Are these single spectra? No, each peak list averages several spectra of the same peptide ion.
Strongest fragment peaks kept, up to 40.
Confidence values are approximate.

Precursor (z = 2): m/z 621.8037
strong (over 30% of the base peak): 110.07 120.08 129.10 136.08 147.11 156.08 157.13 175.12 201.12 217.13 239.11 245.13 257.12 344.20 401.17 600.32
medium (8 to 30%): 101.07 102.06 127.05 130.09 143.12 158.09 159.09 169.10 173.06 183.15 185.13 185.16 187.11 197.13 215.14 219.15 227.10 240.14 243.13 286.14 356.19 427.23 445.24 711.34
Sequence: GDIDLEPFVTH
Confidence: 99%
Formula: C56H83N13O19
Calculated mass: 1241.5928 Da
Matched intensity: 64%
Backbone bonds with an ion: 7 of 10
Protein match: S-(hydroxymethyl)glutathione dehydrogenase (frmA, P25437)
Species: Escherichia coli
Order not shown by the fragments: G1-D2, L5-E6, P7-F8
Matched peaks: 102.06: Imm-E, 110.07: Imm-H, 120.08: Imm-F, 156.08: y1, 173.06: b2, 201.12: int(VT), 215.14: int(LE-CO), 217.13: int(PF-CO), 227.10: int(EP), 239.11: y2-H2O, 243.13: int(LE), 245.13: int(PF), 257.12: y2, 286.14: b3, 344.20: int(PFV), 356.19: y3, 401.17: b4, 445.24: int(PFVT), 600.32: y5, 711.34: y6-H2O

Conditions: Taxon: Escherichia coli. The data were collected using HCD fragmentation.